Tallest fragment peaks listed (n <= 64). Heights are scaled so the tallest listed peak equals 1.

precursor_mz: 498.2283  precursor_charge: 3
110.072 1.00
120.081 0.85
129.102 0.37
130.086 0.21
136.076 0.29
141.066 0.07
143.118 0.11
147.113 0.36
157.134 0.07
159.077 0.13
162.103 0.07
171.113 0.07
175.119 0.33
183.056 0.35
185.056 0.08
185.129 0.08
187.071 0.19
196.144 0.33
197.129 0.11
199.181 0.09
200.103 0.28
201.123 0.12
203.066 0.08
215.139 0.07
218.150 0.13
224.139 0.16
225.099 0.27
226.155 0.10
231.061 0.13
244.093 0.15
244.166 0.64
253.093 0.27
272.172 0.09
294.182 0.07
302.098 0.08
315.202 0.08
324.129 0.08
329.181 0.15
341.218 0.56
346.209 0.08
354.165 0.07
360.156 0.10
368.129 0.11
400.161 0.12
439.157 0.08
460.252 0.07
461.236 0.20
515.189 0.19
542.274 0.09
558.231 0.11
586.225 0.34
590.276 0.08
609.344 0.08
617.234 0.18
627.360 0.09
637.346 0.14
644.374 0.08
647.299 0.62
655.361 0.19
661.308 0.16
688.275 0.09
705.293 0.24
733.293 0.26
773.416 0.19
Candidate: FDHDAFLGEDQAK
Estimated probability: 0.99
Modifications: none; Chemical formula: C66H93N17O23; Precursor error: +0.0 ppm; Share of listed intensity explained: 43%; Observed mass: 1491.663 Da; Peptide ends: one end was not made by the enzyme
Peak labels: [(110.07, "H immonium"), (120.08, "F immonium"), (647.30, "y6"), (129.10, "y1-H2O"), (147.11, "y1"), (586.23, "b5"), (733.29, "b6"), (130.09, "y1-NH3"), (461.24, "y4"), (515.19, "b4"), (329.18, "y3-NH3"), (218.15, "y2"), (201.12, "y2-NH3"), (400.16, "b3"), (558.23, "a5"), (346.21, "y3"), (439.16, "internal DHDA"), (302.10, "internal GED"), (590.28, "y5"), (324.13, "internal HDA")]

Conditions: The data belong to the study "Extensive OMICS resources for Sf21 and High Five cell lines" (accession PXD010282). Species listed for the study: Spodoptera frugiperda and Trichoplusia ni. Recorded for this sample: strain: Sf21; material: cells; extract: tryptic peptides, high pH reversed-phase prefractionated; method: MaxQuant Andromeda peak list, HCD FTMS. Proteolytic enzyme: trypsin. Multiply charged fragments may be listed at their singly charged m/z, since the data were charge-deconvoluted.